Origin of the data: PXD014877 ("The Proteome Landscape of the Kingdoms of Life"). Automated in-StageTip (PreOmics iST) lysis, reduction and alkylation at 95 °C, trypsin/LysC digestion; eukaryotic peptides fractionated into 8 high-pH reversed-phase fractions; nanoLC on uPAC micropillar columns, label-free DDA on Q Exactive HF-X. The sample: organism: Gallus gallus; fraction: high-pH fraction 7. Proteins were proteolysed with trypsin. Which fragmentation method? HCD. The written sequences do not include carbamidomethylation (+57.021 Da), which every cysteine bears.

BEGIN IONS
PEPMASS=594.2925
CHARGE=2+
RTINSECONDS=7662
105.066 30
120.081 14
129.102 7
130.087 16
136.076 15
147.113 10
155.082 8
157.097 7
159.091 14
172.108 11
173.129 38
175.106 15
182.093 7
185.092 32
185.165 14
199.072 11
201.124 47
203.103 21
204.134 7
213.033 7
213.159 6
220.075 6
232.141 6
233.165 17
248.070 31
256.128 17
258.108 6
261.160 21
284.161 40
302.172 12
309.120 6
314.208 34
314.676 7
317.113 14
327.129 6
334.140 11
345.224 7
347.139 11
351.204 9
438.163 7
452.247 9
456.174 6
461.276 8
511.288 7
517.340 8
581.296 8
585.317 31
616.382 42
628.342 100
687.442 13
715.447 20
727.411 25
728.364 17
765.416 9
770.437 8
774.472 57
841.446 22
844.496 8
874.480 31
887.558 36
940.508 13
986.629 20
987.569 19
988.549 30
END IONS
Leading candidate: SCVLFETFGK
Conf.: probable, 90%
Modifications: only the fixed ones
Calculated mass: 1186.5692 Da
Bond coverage: 8 of 9
From protein: tRNA-dihydrouridine(47) synthase [NAD(P)(+)] (DUS3L, A0A8V1A9N7)
Protein's organism: Gallus gallus
Precursor neutral mass: 1186.570 Da
Cleavage: one end was not made by the enzyme
Order not fixed by the main ion series: S1-C2
Peak assignments: Imm-F 120.081, y1-H2O 129.102, y1-NH3 130.087, y1 147.113, y2 204.134, a2 220.075, b2 248.070, b3 347.139, y3 351.204, y4 452.247, y5 581.296, y6 728.364, y7 841.446, y8 940.508